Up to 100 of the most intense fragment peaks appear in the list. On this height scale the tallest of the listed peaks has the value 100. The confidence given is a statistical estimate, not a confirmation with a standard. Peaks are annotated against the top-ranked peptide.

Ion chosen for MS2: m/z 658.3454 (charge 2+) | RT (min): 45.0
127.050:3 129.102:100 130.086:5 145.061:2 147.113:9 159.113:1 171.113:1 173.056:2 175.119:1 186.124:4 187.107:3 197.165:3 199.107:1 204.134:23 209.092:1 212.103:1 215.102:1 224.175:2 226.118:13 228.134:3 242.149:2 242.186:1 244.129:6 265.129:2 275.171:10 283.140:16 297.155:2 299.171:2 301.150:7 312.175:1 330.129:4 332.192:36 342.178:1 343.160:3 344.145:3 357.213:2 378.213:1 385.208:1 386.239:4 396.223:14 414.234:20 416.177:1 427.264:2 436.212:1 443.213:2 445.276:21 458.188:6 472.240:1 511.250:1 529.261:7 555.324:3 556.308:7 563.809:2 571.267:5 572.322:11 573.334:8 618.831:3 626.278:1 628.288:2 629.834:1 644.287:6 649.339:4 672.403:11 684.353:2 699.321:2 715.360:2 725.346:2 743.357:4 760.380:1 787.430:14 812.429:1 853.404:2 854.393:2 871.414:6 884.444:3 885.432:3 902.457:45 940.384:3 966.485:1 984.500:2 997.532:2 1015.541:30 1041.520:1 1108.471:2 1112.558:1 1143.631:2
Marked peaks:
* 147.113 = y1 +K
* 204.134 = y2 +G
* 275.171 = y3 +A
* 332.192 = y4 +G
* 445.276 = y5 +I
* 573.334 = y6 +Q
* 672.403 = y7 +V
* 787.430 = y8 +D
* 902.457 = y9 +D
* 1015.541 = y10 +L
* 1143.631 = y11 +K
* 572.322 = y11^2
* 629.834 = y12^2 +D
* 173.056 = b2 +GD
* 301.150 = b3 +K
* 414.234 = b4 +L
* 529.261 = b5 +D
* 644.287 = b6 +D
* 743.357 = b7 +V
* 871.414 = b8 +Q
* 436.212 = b8^2
* 984.500 = b9 +I
* 1041.520 = b10 +G
* 1112.558 = b11 +A
* 129.102 = y1-H2O
* 130.086 = y1-NH3
* 186.124 = y2-H2O
* 187.107 = y2-NH3
* 556.308 = y6-NH3
* 884.444 = y9-H2O
* 885.432 = y9-NH3
* 997.532 = y10-H2O
* 563.809 = y11-NH3^2
* 283.140 = b3-H2O
* 396.223 = b4-H2O
* 511.250 = b5-H2O
* 626.278 = b6-H2O
* 725.346 = b7-H2O
* 853.404 = b8-H2O
* 854.393 = b8-NH3
* 966.485 = b9-H2O
* 145.061 = a2
* 386.239 = a4
* 715.360 = a7
* 649.339 = parent-H2O^2
* 171.113 = int. IG
* 215.102 = int. DV
* 228.134 = int. VQ
* 242.149 = int. QI
* 242.186 = int. KL
* 244.129 = int. DK
* 299.171 = int. QIG
* 330.129 = int. DDV
* 343.160 = int. DVQ
* 344.145 = int. LDD
* 357.213 = int. DKL
* 443.213 = int. LDDV
* 458.188 = int. DDVQ
* 472.240 = int. DKLD
Shortlist:
#1 GDKLDDVQIGAGK [0.99]
PTMs: none
Elemental formula: C55H94N16O21
Theoretical neutral mass: 1314.6779 Da
Mass error: -1.3 ppm
Share of listed intensity explained: 89%
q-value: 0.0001
Residues whose order the peaks leave open: none

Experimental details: Species: Marchantia polymorpha. Proteolytic enzyme: trypsin. Mass spectrometer: Orbitrap Exploris 480. Fragmentation method: HCD.